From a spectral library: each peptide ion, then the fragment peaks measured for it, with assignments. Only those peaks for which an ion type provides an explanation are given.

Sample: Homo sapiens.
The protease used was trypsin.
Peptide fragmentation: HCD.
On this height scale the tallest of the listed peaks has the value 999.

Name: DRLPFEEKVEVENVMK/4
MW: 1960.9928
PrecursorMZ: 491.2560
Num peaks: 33
102.056 210 Imm-E
104.053 65 Imm-M
120.081 246 Imm-F
129.102 517 y(1)-H2O+
130.086 77 y(1)-NH3+
147.113 164 y(1)+
201.123 74 int VE-CO
229.117 102 int VE
233.128 102 b(4)-NH3++
241.639 108 b(4)++
255.109 92 b(2)-NH3+
272.135 272 b(2)+
278.154 231 y(2)+
357.223 122 a(3)+
377.222 31 y(3)+
385.218 999 b(3)+
482.273 34 b(4)+
538.294 38 y(9)++
548.790 41 b(9)-H2O++
557.796 37 b(9)++
558.297 37 b(9)++ M+1
593.813 35 y(10)-H2O++
602.814 41 y(10)++
620.307 154 y(5)+
622.317 134 b(10)++
629.337 174 b(5)+
658.331 116 y(11)-H2O++
658.833 146 y(11)-NH3++
667.334 79 y(11)++
719.370 69 y(6)+
848.410 91 y(7)+
887.420 37 b(7)+
947.492 122 y(8)+
Estimated confidence: 0.99

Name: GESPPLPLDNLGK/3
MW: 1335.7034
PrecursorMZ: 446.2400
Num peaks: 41
129.102 94 y(1)-H2O+
147.112 67 y(1)+
157.097 282 int SP-CO
159.076 330 a(2)+
167.081 42 int SP-H2O
183.149 303 int PL-CO
185.092 201 int SP
187.071 270 b(2)+
195.113 43 int PP
204.134 190 y(2)+
211.144 115 int PL
230.076 86 int DN
256.092 57 b(3)-H2O+
264.134 70 int SPP-H2O
274.102 73 b(3)+
282.144 119 int SPP
308.195 118 int PPL
317.217 100 y(3)+
326.170 118 int PLD
343.161 108 a(4)+
353.144 154 b(4)-H2O+
371.155 229 b(4)+
378.715 433 y(7)++
395.231 74 int SPPL
414.232 48 y(4)-NH3+
431.260 218 y(4)+
440.213 277 a(5)+
450.197 188 b(5)-H2O+
468.207 377 b(5)+
529.259 44 y(5)-NH3+
532.309 124 y(10)++
546.286 457 y(5)+
553.296 202 a(6)+
563.281 137 b(6)-H2O+
581.292 190 b(6)+
659.370 403 y(6)+
738.417 49 y(7)-H2O+
739.400 85 y(7)-NH3+
756.422 999 y(7)+
869.506 47 y(8)+
966.560 220 y(9)+
Estimated confidence: 0.99